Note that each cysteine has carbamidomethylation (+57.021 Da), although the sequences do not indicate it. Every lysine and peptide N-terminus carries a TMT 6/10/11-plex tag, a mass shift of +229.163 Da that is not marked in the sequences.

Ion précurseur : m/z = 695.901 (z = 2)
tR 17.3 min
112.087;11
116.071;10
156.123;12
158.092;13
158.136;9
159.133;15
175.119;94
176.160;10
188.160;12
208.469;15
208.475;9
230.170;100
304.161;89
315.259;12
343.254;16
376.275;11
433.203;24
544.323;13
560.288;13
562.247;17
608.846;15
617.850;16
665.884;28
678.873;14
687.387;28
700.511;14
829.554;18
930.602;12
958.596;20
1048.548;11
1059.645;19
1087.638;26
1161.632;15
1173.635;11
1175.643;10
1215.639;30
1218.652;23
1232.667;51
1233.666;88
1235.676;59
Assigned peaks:
ion	m/z
immonium R-NH3	112.087
y1-NH3	158.092
y1	175.119
cleaved tag	230.170
y2	304.161
a1	315.259
b1	343.254
y3	433.203
b5++	544.323
y4	562.247
b6++	608.846
precursor-NH3++	687.387
b2	700.511
b3	829.554
a4	930.602
b4	958.596
y6	1048.548
a5	1059.645
b5	1087.638
Candidate: LKEEEER
Estimated probability: 70%
Not ruled out: IKEEEER 25%
Leucine and isoleucine cannot be told apart here.

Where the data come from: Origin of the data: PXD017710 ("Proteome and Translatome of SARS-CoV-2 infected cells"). The specimen is from Homo sapiens. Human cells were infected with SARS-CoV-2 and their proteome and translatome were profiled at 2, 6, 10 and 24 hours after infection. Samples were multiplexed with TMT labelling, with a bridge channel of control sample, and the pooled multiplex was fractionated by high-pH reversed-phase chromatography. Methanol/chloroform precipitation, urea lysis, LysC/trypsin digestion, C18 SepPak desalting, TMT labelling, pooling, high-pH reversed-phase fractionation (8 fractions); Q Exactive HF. Recorded for this sample: run type: fraction series; material: cells; fraction: 2. The proteins had been digested by trypsin. Mass spectrometer Q Exactive HF, fragmentation HCD.